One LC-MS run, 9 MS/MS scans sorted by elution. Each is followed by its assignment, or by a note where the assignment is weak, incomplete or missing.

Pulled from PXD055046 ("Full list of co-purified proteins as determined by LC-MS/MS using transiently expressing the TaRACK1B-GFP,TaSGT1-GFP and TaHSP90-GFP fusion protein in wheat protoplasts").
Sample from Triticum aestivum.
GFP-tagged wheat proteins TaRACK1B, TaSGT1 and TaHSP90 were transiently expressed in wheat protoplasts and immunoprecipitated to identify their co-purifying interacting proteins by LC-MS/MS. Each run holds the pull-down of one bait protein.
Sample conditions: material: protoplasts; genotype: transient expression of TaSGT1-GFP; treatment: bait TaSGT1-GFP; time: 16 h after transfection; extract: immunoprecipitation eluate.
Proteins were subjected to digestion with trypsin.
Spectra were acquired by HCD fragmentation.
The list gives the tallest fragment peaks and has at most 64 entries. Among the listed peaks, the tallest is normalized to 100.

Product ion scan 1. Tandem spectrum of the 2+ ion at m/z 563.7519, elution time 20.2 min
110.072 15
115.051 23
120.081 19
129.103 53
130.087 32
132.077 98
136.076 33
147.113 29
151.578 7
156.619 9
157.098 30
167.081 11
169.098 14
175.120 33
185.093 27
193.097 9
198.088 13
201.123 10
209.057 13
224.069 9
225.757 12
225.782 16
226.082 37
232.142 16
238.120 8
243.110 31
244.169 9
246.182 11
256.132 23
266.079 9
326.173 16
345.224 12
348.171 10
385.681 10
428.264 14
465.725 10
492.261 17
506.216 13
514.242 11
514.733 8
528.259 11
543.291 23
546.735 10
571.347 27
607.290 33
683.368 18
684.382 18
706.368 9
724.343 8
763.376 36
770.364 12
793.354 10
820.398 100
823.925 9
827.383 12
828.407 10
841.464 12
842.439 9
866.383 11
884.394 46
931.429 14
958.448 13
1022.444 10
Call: NQGGYDM(ox)LGR
Confidence: 99%
Also possible: -
Modified residues: oxidation on M7
Monoisotopic mass: 1125.4873 Da
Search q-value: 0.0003
Assigned peaks: [(136.08, "imm. Y"), (175.12, "y1"), (226.08, "b2-NH3"), (232.14, "y2"), (243.11, "b2"), (345.22, "y3"), (385.68, "y6(2+)"), (428.26, "y4-CH4SO"), (492.26, "y4"), (543.29, "y5-CH4SO"), (607.29, "y5"), (763.38, "y7-CH4SO"), (770.36, "y6"), (820.40, "y8-CH4SO"), (827.38, "y7"), (866.38, "y8-H2O"), (884.39, "y8")]

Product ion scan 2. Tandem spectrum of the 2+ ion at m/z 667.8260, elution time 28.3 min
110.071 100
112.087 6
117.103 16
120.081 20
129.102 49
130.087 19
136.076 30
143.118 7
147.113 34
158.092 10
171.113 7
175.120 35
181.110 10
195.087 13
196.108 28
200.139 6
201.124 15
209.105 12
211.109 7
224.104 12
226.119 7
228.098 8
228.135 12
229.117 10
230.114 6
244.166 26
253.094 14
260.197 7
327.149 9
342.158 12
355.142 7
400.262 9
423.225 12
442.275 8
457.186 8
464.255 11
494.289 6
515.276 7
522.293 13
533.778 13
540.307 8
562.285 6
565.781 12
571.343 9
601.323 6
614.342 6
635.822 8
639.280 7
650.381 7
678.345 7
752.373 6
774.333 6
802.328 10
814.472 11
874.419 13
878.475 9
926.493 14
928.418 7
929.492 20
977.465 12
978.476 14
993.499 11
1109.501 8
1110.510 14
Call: FGHDSLVDGM(ox)LK
Confidence: 99%
Also possible: -
Modified residues: oxidation on M10
Monoisotopic mass: 1333.6336 Da
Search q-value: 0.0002
Assigned peaks: [(110.07, "imm. H"), (120.08, "imm. F"), (129.10, "y1-H2O"), (130.09, "y1-NH3"), (147.11, "y1"), (260.20, "y2"), (342.16, "b3"), (457.19, "b4"), (464.26, "y4"), (533.78, "y10-CH4SO(2+)"), (565.78, "y10(2+)"), (635.82, "precursor-CH4SO(2+)"), (678.35, "y6"), (814.47, "y8-CH4SO"), (878.48, "y8"), (928.42, "b9"), (929.49, "y9-CH4SO"), (993.50, "y9")]

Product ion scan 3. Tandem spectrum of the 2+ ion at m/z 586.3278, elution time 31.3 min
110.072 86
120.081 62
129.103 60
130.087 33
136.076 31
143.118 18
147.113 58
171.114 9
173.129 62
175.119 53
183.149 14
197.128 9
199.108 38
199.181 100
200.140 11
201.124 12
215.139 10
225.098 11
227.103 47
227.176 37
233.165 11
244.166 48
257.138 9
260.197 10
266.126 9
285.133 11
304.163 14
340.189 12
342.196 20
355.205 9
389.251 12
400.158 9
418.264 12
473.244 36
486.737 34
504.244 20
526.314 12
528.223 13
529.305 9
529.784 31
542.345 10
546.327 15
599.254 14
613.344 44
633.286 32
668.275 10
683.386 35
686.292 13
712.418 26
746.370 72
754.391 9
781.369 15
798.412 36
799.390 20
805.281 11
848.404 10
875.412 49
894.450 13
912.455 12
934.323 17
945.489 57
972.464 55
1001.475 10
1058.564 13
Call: LLFDHQASLK
Confidence: 99%
Also possible: -
Modified residues: none
Monoisotopic mass: 1170.6397 Da
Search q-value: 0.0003
Assigned peaks: [(110.07, "imm. H"), (120.08, "imm. F"), (129.10, "y1-H2O"), (130.09, "y1-NH3"), (147.11, "y1"), (199.18, "a2"), (227.18, "b2"), (260.20, "y2"), (266.13, "int. HQ"), (342.20, "y6(2+)"), (418.26, "y4"), (473.24, "y8(2+)"), (528.22, "int. FDHQ"), (529.31, "y5-NH3"), (529.78, "y9(2+)"), (546.33, "y5"), (683.39, "y6"), (754.39, "b6"), (798.41, "y7"), (894.45, "b8-H2O"), (912.46, "b8"), (945.49, "y8"), (1058.56, "y9")]
Probable co-eluting peptide: SLPELEAEER/2 at m/z 586.79, with y1 175.12, b2 201.12, y2 304.16, y4 504.24, y5 633.29, y6 746.37, y7 875.41, y8 972.46

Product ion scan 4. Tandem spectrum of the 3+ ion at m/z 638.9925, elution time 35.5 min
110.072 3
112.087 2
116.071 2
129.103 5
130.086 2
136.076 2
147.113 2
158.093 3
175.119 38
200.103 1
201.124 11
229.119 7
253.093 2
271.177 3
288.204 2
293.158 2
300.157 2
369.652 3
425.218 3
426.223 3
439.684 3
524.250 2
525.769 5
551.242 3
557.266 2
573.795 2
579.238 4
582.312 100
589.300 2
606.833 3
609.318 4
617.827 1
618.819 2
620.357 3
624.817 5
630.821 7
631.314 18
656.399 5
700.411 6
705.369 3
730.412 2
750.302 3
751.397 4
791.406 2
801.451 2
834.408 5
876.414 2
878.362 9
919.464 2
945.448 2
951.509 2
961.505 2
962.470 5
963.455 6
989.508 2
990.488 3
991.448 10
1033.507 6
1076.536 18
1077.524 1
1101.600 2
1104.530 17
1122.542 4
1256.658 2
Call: DHFNHSILTVMGYKPR
Confidence: 90%
Also possible: -
Modified residues: none
Monoisotopic mass: 1913.9570 Da
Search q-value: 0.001
Assigned peaks: [(110.07, "imm. H"), (112.09, "imm. R-NH3"), (136.08, "imm. Y"), (158.09, "y1-NH3"), (175.12, "y1"), (253.09, "b2"), (369.65, "b6(2+)"), (524.25, "b9-H2O(2+)"), (573.80, "b10-H2O(2+)"), (620.36, "y5"), (751.40, "y6"), (951.51, "y8")]

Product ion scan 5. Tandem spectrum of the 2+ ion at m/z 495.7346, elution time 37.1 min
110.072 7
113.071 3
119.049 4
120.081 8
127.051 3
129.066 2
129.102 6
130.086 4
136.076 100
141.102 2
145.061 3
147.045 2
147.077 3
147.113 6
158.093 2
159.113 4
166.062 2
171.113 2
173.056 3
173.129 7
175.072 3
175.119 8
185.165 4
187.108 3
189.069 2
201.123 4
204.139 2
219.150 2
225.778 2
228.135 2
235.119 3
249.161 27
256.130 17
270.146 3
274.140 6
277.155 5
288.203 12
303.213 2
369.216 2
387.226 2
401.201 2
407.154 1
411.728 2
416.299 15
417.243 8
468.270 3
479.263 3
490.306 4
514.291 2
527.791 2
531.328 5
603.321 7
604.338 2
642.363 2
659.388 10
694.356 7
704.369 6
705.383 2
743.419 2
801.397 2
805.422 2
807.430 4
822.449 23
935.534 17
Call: DGNTWELR
Confidence: 90%
Also possible: -
Modified residues: none
Monoisotopic mass: 989.4567 Da
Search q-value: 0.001
Assigned peaks: [(145.06, "a2"), (158.09, "y1-NH3"), (173.06, "b2"), (175.12, "y1"), (288.20, "y2"), (401.20, "y6-NH3(2+)"), (417.24, "y3"), (603.32, "y4"), (704.37, "y5"), (801.40, "y6-NH3")]
Probable co-eluting peptide: YLSSVLYQDLRK/3 at m/z 495.61, with y1 147.11, b2 277.16, y2 303.21, y3 416.30, y4 531.33, y6 822.45, y7 935.53

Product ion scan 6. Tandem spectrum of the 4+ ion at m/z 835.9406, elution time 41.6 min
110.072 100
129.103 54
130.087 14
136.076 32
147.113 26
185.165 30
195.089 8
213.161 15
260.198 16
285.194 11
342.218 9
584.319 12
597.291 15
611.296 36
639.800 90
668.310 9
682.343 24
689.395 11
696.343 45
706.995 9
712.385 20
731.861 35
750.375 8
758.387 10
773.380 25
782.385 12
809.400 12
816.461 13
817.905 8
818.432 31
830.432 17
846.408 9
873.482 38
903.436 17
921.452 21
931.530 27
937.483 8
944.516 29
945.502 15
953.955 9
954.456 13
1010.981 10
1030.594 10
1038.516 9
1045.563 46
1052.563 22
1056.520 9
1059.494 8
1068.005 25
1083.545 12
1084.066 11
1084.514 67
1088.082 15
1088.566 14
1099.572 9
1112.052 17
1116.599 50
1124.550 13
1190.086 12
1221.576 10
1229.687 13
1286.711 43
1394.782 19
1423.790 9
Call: LVSFHPAQGTQAGTSEVHVHNLVIEQSLVSR
Confidence: 90%
Also possible: -
Modified residues: none
Monoisotopic mass: 3339.7324 Da
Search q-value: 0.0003
Assigned peaks: [(110.07, "imm. H"), (185.17, "a2"), (213.16, "b2"), (584.32, "b5"), (689.40, "y6"), (818.43, "y7"), (931.53, "y8"), (937.48, "b9"), (1030.59, "y9"), (1052.56, "y19(2+)"), (1088.08, "y20(2+)"), (1394.78, "y12")]
Probable co-eluting peptide: KGVGPGDFYYHGLATAGNTNNLIK/3 at m/z 836.42, with y1 147.11, y2 260.20, b3 285.19, b8 758.39, y7 816.46, y8 873.48, b9 921.45, y9 944.52, y10 1045.56, b10 1084.51, y11 1116.60, b11 1221.58, y12 1229.69, y13 1286.71

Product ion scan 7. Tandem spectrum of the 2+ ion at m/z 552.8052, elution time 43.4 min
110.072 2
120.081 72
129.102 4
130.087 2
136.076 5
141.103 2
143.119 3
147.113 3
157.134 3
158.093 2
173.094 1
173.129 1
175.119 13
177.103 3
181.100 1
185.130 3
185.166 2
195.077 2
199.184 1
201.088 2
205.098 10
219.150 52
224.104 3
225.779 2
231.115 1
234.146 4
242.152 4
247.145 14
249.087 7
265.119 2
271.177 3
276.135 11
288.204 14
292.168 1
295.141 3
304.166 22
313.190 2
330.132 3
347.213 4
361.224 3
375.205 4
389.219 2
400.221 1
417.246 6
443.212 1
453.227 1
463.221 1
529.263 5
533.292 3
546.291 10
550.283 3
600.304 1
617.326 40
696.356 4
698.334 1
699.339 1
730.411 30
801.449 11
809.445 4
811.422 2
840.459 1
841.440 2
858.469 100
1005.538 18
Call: VFGAIAEELR
Confidence: 99%
Also possible: -
Modified residues: none
Monoisotopic mass: 1103.5975 Da
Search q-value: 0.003
Assigned peaks: [(120.08, "imm. F"), (157.13, "int. AI-CO"), (158.09, "y1-NH3"), (173.09, "int. AE-CO"), (175.12, "y1"), (177.10, "int. FG-CO"), (185.13, "int. AI"), (201.09, "int. AE"), (205.10, "int. FG"), (219.15, "a2"), (242.15, "int. GAI"), (247.15, "b2"), (271.18, "y2-NH3"), (276.14, "int. FGA"), (288.20, "y2"), (304.17, "b3"), (313.19, "int. GAIA"), (330.13, "int. AEE"), (375.21, "b4"), (389.22, "int. FGAI"), (400.22, "y3-NH3"), (417.25, "y3"), (443.21, "int. IAEE"), (529.26, "y4-NH3"), (546.29, "y4"), (600.30, "y5-NH3"), (617.33, "y5"), (730.41, "y6"), (801.45, "y7"), (840.46, "y8-H2O"), (841.44, "y8-NH3"), (858.47, "y8"), (1005.54, "y9")]

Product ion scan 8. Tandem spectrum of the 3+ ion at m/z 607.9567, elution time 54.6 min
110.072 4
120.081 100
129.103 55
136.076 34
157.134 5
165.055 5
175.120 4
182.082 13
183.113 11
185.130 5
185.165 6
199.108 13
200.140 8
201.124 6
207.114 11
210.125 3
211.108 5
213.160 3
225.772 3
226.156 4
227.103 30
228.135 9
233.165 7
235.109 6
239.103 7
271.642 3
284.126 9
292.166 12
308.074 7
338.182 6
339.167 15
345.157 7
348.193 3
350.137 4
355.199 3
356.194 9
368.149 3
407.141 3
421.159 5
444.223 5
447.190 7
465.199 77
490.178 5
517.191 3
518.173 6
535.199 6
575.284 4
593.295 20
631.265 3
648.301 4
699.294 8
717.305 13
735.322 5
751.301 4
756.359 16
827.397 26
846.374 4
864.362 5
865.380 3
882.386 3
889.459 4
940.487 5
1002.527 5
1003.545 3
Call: GLGLNEEVQPSM(ox)ESSTK
Confidence: 60%
Also possible: -
Assigned peaks: [(129.10, "y1-H2O"), (200.14, "a3"), (210.13, "b3-H2O"), (228.14, "b3"), (864.36, "y8-H2O"), (882.39, "y8"), (940.49, "b9")]

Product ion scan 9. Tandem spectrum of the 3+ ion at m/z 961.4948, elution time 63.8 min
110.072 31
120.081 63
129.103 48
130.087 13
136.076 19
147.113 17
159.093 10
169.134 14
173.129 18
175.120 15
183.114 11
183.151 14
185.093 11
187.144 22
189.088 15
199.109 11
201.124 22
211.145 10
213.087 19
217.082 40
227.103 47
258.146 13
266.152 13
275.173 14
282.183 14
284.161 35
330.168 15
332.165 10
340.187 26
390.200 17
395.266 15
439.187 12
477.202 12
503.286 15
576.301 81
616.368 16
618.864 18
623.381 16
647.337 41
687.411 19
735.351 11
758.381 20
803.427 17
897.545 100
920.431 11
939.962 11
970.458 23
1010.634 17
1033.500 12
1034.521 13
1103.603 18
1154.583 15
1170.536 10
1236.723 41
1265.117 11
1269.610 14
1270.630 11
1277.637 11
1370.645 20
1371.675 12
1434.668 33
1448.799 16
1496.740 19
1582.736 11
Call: SEIM(ox)AEPERFVEPDPELPLALLDQK
Confidence: 90%
Also possible: -
Modified residues: oxidation on M4
Monoisotopic mass: 2881.4419 Da
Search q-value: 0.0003
Assigned peaks: [(120.08, "imm. F"), (129.10, "y1-H2O"), (130.09, "y1-NH3"), (147.11, "y1"), (189.09, "a2"), (217.08, "b2"), (258.15, "y2-NH3"), (275.17, "y2"), (282.18, "int. PLA"), (330.17, "b3"), (332.17, "int. IM(ox)A"), (340.19, "int. PEL"), (390.20, "y3"), (395.27, "int. LPLA"), (439.19, "int. EPDP"), (477.20, "b4"), (503.29, "y4"), (616.37, "y5"), (618.86, "y11(2+)"), (623.38, "int. PLALLD"), (687.41, "y6"), (897.55, "y8"), (1010.63, "y9"), (1103.60, "y19(2+)"), (1236.72, "y11"), (1434.67, "b12"), (1448.80, "y13"), (1582.74, "b14-CH4SO")]